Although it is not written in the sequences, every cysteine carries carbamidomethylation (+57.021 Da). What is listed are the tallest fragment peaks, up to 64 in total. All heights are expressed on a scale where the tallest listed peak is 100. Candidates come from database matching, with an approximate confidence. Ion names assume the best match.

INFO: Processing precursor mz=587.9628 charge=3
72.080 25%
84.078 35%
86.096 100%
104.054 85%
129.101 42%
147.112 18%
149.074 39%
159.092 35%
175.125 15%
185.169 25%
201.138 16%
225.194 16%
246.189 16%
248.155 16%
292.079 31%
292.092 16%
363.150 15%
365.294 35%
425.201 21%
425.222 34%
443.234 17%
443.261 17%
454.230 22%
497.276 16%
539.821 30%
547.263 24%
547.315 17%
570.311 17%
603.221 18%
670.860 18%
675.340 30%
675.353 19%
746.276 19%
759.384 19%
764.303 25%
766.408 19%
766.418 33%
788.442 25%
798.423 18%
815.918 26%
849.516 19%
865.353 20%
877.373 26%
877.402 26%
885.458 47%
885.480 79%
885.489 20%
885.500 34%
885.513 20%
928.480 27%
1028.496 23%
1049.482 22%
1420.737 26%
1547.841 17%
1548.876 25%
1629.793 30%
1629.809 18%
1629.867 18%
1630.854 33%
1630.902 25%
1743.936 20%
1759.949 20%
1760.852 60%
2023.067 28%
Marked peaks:
147.112	y1
675.340	y5
788.442	y6
885.480	y7
1630.854	y13
815.918	y13++
292.079	b2
764.303	b6
877.402	b7
129.101	y1-H2O
454.230	int. PIQD
72.080	imm(V)
86.096	imm(L/I)
104.054	imm(M)
159.092	imm(W)
Proposed peptides:
1. MCQTKDLPIQDWVK, probability 0.99
Modified residues: only the fixed ones
Monoisotopic mass: 1760.8590 Da
Precursor error: +4.3 ppm
Cleavages seen: 7 of 13
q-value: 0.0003
Measured neutral mass: 1760.867 Da

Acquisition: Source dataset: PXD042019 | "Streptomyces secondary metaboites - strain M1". Origin (species): Streptomyces globisporus. The sample: strain: M1 (rhizosphere isolate); material: mycelium (intracellular proteins); time: 3 days; extract: tryptic/Lys-C peptides of TCA-precipitated protein. Digestion enzyme: trypsin. Spectra were acquired on TripleTOF 5600.